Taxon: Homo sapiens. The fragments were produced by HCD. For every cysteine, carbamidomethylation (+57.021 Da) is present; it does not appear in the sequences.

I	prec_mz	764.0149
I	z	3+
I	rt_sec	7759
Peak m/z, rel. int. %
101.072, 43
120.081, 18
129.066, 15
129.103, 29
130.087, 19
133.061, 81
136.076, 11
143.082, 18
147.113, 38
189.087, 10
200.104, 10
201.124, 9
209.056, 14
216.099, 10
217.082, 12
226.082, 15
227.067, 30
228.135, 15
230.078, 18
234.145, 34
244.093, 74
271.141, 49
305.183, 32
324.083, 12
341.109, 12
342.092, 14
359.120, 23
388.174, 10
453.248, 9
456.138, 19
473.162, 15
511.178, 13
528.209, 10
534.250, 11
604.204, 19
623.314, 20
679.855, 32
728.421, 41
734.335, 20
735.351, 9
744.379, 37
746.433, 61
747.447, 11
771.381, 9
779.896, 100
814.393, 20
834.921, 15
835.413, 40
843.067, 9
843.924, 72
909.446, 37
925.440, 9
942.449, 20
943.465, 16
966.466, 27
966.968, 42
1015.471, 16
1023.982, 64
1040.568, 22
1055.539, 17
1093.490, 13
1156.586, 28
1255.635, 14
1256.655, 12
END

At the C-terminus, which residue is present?
Lysine (K).

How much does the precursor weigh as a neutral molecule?
Take the m/z, subtract 1.00728, multiply what remains by 3, and you get 2289.023 Da.

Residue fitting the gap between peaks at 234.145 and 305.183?
A difference of 71.038 is observed; it matches alanine (A), residue mass 71.037.

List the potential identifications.
DQDNMQAELNRLQAENDASK
Confidence: confident
Also possible: nothing close

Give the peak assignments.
{"imm(Q)": 101.07, "y(1)-H2O": 129.10, "y(1)-NH3": 130.09, "y(1)": 147.11, "QA internal": 200.10, "a(2)": 216.10, "b(2)-H2O": 226.08, "b(2)-NH3": 227.07, "LN internal": 228.14, "DN internal": 230.08, "y(2)": 234.15, "b(2)": 244.09, "y(3)": 305.18, "b(3)-H2O": 341.11, "b(3)-NH3": 342.09, "b(3)": 359.12, "b(4)-NH3": 456.14, "b(4)": 473.16, "y(5)": 534.25, "b(5)": 604.20, "y(11)++": 623.31, "y(12)++": 679.86, "y(7)": 734.34, "y(13)++": 744.38, "y(14)-NH3++": 771.38, "y(14)++": 779.90, "y(15)-H2O++": 834.92, "y(15)-NH3++": 835.41, "y(15)++": 843.92, "y(16)++": 909.45, "y(17)++": 966.47, "y(17)++ M+1": 966.97, "y(18)-NH3++": 1015.47, "y(18)++": 1023.98}

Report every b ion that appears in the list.
b2, b3, b4 and b5.